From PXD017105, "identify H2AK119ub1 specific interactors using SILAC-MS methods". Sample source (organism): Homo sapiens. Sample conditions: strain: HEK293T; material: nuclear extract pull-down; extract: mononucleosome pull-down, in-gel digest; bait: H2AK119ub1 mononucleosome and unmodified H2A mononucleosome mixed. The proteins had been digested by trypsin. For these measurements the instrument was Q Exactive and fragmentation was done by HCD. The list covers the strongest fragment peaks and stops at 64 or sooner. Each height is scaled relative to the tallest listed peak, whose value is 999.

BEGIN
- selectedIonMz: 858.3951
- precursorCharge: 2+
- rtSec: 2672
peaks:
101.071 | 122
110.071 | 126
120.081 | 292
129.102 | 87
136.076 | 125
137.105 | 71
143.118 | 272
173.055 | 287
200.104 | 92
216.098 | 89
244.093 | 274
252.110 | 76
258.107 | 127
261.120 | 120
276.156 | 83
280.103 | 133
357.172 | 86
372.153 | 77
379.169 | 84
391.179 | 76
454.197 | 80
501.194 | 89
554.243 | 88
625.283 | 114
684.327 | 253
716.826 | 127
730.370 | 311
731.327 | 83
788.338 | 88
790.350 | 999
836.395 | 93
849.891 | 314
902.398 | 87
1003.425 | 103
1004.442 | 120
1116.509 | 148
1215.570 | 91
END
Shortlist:
  DGAQEVLTNYAYDEK, probability 99%
Modifications: none
Formula: C74H110N18O29
Monoisotopic mass: 1714.7686 Da
Precursor mass error: +4.1 ppm
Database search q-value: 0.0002
From protein: TATA box-binding protein-associated factor RNA polymerase I subunit A (TAF1A, Q15573)
Protein positions: 254-268
Species: Homo sapiens
Order taken from the database: D1-G2, E14-K15
Fragment matches: 101.071 (imm Q); 129.102 (y(1)-H2O); 136.076 (imm Y); 173.055 (b(2)); 216.098 (a(3)); 244.093 (b(3)); 276.156 (y(2)); 357.172 (int. QEV); 372.153 (b(4)); 391.179 (y(3)); 501.194 (b(5)); 554.243 (y(4)); 625.283 (y(5)); 788.338 (y(6)); 849.891 (p-NH3++); 902.398 (y(7)); 1003.425 (y(8)); 1116.509 (y(9)); 1215.570 (y(10))